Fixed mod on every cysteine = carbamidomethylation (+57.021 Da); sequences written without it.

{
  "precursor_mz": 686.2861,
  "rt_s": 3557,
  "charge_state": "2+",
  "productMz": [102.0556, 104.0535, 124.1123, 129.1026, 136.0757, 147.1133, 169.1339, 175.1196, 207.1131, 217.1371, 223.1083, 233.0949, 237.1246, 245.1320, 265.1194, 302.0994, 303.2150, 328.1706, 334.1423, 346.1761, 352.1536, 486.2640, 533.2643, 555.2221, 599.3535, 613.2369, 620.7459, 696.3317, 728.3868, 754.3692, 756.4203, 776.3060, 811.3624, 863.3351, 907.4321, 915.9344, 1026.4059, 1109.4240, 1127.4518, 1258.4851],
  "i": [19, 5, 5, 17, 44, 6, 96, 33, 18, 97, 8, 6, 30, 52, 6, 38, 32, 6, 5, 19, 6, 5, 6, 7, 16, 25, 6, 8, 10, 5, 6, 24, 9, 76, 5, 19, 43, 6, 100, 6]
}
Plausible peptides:
1. LMTYSYCYDR: high
Calculated mass: 1370.5635 Da
Intensity explained: 65%
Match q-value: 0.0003
Assigned peaks: 1127.4518 y8, 217.1371 a2, 863.3351 y6, 245.1320 b2, 136.0757 imm. Y, 1026.4059 y7, 175.1196 y1, 237.1246 internal TY-CO, 613.2369 y4, 776.3060 y5, 346.1761 b3, 555.2221 y8-H2O++, 352.1536 internal TYS, 328.1706 b3-H2O, 1258.4851 y9, 620.7459 y9-H2O++, 1109.4240 y8-H2O, 233.0949 internal MT, 265.1194 internal TY, 334.1423 internal TYS-H2O, 104.0535 imm. M

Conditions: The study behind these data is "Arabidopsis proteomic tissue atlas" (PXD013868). Biological source: Arabidopsis thaliana. Experimental condition: strain: Columbia-0; genotype: wild type. Enzyme used for proteolysis: trypsin. The measurements used Q Exactive HF as the mass spectrometer and HCD for fragmentation.